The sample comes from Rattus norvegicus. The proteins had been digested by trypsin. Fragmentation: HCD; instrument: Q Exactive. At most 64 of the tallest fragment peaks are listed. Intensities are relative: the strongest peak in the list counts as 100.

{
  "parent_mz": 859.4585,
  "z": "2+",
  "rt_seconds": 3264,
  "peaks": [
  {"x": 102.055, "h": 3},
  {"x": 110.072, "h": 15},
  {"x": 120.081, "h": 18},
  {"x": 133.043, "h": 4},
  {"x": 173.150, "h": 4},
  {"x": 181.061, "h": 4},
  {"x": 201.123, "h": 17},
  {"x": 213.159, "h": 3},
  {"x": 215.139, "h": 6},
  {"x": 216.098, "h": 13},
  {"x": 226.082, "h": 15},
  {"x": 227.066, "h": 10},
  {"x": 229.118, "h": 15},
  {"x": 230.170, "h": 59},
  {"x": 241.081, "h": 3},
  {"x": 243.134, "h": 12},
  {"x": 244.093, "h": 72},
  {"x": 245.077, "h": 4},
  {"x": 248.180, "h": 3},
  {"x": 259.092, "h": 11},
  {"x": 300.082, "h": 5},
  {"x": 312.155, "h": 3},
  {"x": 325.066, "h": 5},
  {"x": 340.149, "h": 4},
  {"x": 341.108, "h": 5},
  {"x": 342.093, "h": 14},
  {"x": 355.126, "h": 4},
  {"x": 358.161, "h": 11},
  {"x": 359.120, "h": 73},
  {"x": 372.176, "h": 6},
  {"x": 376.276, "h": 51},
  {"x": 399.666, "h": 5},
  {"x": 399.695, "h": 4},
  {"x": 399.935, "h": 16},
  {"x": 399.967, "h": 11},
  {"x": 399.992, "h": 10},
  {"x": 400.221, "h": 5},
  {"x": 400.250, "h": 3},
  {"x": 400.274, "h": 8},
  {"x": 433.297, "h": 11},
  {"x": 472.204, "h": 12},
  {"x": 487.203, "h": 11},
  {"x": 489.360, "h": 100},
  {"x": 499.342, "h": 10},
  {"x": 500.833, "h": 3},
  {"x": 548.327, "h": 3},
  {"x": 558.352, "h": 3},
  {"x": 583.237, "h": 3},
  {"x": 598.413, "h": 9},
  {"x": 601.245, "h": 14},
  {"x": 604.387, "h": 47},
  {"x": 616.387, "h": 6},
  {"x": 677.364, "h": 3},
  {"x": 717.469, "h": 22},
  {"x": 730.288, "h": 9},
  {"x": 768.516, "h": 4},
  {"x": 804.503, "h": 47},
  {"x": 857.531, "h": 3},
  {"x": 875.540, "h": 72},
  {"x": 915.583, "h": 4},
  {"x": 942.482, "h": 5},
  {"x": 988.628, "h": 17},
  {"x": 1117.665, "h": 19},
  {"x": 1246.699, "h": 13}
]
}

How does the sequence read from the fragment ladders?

The precursor has m/z 859.4585 and charge 2+, which gives a neutral mass of 1716.902 Da.

y ladder from the C-terminus, baseline water + proton = 19.018:
y1 376.276: +357.258 = K(+229.16)
y2 489.360: +113.084 = L/I
y3 604.387: +115.027 = D
y4 717.469: +113.082 = L/I
y5 804.503: +87.034 = S
y6 875.540: +71.037 = A
y7 988.628: +113.088 = L/I
y8 1117.665: +129.037 = E
y9 1246.699: +129.034 = E
What is left from the last y ion to MH+: 471.21 = a gap, left open

Series: b; read from: N-terminus; start: a proton (1.007):
b2 244.093: +243.086 = possibly D + Q, or E + N, or G + W (order not shown)
b3 359.120: +115.027 = D
b4 472.204: +113.084 = L/I
b5 601.245: +129.041 = E
b6 730.288: +129.043 = E

These steps get as far as [243.086 Da]DLEELASLDLK(+229.16), leaving the gaps open. I and L are not distinguished.

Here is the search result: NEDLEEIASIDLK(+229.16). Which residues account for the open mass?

NE accounts for the 243.086 gap (calc. 243.086).
Total: 1716.898 Da calculated, 1716.902 Da from the precursor.

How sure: 99%
Ion assignments: E immonium at 102.055 | int SI at 201.123 | int LE-CO at 215.139 | a2+ at 216.098 | b2-H2O+ at 226.082 | b2-NH3+ at 227.066 | int DL at 229.118 | whole tag at 230.170 | int EE-H2O at 241.081 | int LE at 243.134 | b2+ at 244.093 | int ED at 245.077 | int EE at 259.092 | int EDL-H2O at 340.149 | b3-H2O+ at 341.108 | b3-NH3+ at 342.093 | int EDL at 358.161 | b3+ at 359.120 | int LEE at 372.176 | y1+ at 376.276 | b4+ at 472.204 | int EDLE at 487.203 | y2+ at 489.360 | b5-H2O+ at 583.237 | b5+ at 601.245 | y3+ at 604.387 | y4+ at 717.469 | b6+ at 730.288 | y5+ at 804.503 | y6-H2O+ at 857.531 | y6+ at 875.540 | y7+ at 988.628 | y8+ at 1117.665 | y9+ at 1246.699